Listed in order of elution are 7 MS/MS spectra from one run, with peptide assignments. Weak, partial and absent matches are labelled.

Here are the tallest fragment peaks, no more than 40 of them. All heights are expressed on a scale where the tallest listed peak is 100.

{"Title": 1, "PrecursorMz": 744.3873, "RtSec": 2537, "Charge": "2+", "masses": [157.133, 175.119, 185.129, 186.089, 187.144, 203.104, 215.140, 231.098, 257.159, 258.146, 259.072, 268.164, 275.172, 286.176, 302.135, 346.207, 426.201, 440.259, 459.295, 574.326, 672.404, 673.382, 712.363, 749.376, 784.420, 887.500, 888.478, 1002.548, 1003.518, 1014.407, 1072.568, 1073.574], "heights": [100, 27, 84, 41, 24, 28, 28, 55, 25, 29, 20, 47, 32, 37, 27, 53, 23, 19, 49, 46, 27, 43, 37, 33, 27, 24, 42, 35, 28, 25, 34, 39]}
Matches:
1) ALTEANSQVN(deam)LAQK 98%
Molecular formula: C62H106N18O24 | Intensity explained: 72% | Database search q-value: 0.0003 | Residues the ladder does not order: A1-L2, A5-N6, S7-Q8, Q13-K14
Annotation:
157.13  a2
185.13  b2
231.10  int. TE
346.21  y3
459.30  y4
268.16  b3-H2O
574.33  y5
673.38  y6
888.48  y8
186.09  int. AN
1073.57  y10
286.18  b3
275.17  y2
258.15  y2-NH3
203.10  int. TE-CO
215.14  int. LT
302.14  int. TEA
784.42  y7-NH3
257.16  y2-H2O
187.14  int. LT-CO

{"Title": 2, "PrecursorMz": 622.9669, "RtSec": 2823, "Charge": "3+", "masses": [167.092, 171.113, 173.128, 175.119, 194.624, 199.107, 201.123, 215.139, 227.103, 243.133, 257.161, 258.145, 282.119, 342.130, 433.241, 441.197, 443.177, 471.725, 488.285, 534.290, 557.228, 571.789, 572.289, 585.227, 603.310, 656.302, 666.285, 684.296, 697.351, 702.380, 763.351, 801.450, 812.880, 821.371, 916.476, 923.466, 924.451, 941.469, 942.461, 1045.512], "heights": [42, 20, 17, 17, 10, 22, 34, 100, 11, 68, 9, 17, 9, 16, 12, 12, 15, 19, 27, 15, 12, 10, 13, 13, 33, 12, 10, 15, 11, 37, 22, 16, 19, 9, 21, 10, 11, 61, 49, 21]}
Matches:
1) IEVSSESH(cam)PFYTGTQK 35%
Annotation:
215.14  a2
243.13  b2
941.47  y8
763.35  y13^2
812.88  y14^2
258.15  y2-NH3
534.29  y5
433.24  y4
924.45  y8-NH3
697.35  y6
923.47  y8-H2O
257.16  y2-H2O

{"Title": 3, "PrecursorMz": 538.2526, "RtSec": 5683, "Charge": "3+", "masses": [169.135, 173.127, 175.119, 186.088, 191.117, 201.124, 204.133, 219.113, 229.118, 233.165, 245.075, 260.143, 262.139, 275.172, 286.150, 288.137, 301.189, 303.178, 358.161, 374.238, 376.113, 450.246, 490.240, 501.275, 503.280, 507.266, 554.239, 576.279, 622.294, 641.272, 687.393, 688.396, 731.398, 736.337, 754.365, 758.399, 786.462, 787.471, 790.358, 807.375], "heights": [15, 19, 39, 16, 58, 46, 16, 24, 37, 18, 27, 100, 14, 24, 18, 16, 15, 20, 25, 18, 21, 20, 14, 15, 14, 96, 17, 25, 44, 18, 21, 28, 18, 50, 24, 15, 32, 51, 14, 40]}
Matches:
1) AFIDEMVANN(deam)GFQR 99%
Molecular formula: C70H105N19O23S | Intensity explained: 39% | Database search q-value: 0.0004 | Residues the ladder does not order: A1-F2, I3-V7
Annotation:
507.27  y4
191.12  a2
736.34  y6
622.29  y5
807.38  y7
175.12  y1
358.16  int. IDE
219.11  b2
303.18  y2
450.25  y3
286.15  y2-NH3
490.24  y4-NH3

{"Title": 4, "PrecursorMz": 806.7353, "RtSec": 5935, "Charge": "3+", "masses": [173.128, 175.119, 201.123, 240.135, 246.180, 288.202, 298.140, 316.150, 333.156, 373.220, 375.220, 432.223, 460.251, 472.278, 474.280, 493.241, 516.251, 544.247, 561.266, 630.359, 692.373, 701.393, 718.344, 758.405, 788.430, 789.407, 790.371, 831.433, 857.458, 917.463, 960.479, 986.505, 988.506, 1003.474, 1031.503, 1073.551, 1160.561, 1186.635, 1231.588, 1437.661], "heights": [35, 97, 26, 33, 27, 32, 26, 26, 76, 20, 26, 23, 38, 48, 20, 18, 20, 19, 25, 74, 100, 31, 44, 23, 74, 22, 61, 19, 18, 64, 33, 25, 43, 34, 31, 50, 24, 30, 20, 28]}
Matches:
1) M(ox)NK(cam)GELVSAIAAEAELSNAAAER 25%
2) (cam)-M(ox)NKGELVSAIAAEAELSNAAAER 10%
Positional isomers that this scan does not fully resolve.
Annotation for the leading candidate:
175.12  y1
718.34  y7
1003.47  b9
960.48  y9
1031.50  y10
986.51  y20^2
1160.56  y11
516.25  y10^2
1231.59  y12
831.43  y8
493.24  b9-H2O^2

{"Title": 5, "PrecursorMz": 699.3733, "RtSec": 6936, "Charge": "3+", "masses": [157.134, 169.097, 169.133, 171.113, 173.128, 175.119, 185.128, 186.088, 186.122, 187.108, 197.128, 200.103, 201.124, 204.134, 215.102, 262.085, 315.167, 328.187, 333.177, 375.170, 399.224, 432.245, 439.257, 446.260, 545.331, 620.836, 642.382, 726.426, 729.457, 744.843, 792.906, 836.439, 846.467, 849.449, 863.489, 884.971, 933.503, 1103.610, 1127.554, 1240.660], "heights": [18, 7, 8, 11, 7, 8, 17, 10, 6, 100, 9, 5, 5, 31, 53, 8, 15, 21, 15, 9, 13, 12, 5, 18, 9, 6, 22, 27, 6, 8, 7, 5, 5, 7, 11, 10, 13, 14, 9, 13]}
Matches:
1) DVIALSQ(deam)QHGISGFPVLEGK 60%
2) DVIALSQQ(deam)HGISGFPVLEGK 40%
Positional isomers that this scan does not fully resolve.
Annotation for the leading candidate:
187.11  a2
215.10  b2
204.13  y2
642.38  y6
328.19  b3
446.26  y4
157.13  int. IA-CO
185.13  int. IA
333.18  y3
315.17  y3-H2O
1103.61  y11
933.50  y9
1240.66  y12
399.22  b4
171.11  int. GI
884.97  y17^2
197.13  int. PV
545.33  y5
169.13  int. PV-CO
792.91  y15^2
849.45  y16^2
173.13  int. LS-CO
620.84  y12^2
186.12  y2-H2O
439.26  int. PVLE
846.47  y8
201.12  int. LS

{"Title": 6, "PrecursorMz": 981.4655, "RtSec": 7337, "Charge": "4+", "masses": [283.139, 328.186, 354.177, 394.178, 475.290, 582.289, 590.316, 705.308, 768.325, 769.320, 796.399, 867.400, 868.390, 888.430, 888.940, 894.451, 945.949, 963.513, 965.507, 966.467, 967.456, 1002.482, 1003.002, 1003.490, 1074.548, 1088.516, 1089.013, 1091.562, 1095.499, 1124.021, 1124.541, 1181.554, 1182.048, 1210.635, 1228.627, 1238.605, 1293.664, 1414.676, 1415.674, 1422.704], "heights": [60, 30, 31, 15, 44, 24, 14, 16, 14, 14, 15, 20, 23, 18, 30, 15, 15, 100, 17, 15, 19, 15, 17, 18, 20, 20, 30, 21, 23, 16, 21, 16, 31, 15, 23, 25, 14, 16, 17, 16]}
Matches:
1) VVEFN(deam)DYVQPNAALDAGDLDANSFQHQPYLDSQIK 80%
Annotation:
963.51  y8
283.14  int. PNA
475.29  y4
354.18  int. PNAA
1182.05  y21^2 iso1
328.19  b3
1089.01  y19^2 iso1
582.29  int. PNAALD
1095.50  b9
868.39  b7
1228.63  y10
1091.56  y9
1088.52  y19^2
1074.55  y9-NH3
967.46  b8
888.43  y15^2
1414.68  y26^2
1181.55  y21^2
705.31  b6
1124.02  y20^2
1002.48  y17^2
1210.64  y10-H2O
945.95  y16^2
590.32  y5

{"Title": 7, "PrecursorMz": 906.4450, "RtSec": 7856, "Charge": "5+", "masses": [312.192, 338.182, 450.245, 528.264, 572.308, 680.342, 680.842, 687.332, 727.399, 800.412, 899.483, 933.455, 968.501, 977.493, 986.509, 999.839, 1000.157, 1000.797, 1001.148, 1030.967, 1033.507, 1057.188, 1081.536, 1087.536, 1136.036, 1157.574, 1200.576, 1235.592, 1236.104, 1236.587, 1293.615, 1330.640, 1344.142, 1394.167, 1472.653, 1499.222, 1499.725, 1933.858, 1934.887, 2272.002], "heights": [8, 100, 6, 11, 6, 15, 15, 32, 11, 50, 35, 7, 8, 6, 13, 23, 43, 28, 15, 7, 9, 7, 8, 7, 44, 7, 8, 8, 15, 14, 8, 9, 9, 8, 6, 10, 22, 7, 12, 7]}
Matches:
1) KADGSLDLVSTSNAATPLTTDAKPLLTC(cam)DVWEH(cam)AYYIDYR 30%
Annotation:
338.18  y2
800.41  b8
1136.04  y17^2
899.48  b9
687.33  b7
999.84  y24^3
1499.73  y24^2 iso1
680.84  b14^2 iso1
1236.10  y19^2 iso1
680.34  b14^2
986.51  b10
528.26  int. PLTTD
1499.22  y24^2
1033.51  y25^3
968.50  b10-H2O
312.19  int. TPL
1235.59  y19^2
1081.54  b31^3
1394.17  y22^2
1030.97  y15^2
1157.57  b12-NH3
1057.19  y26^3
450.25  b9^2
1472.65  y10
572.31  b6

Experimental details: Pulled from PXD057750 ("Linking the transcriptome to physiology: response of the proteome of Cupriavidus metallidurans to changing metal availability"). organism=Cupriavidus metallidurans CH34. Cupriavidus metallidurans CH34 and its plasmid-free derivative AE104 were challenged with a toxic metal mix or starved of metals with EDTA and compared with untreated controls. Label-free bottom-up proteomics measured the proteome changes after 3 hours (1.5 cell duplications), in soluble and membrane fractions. Conditions of this sample: medium: Tris-buffered mineral salt medium with sodium gluconate. Proteolysis was carried out with trypsin. Note that the data were acquired on Orbitrap Exploris 480 with HCD fragmentation.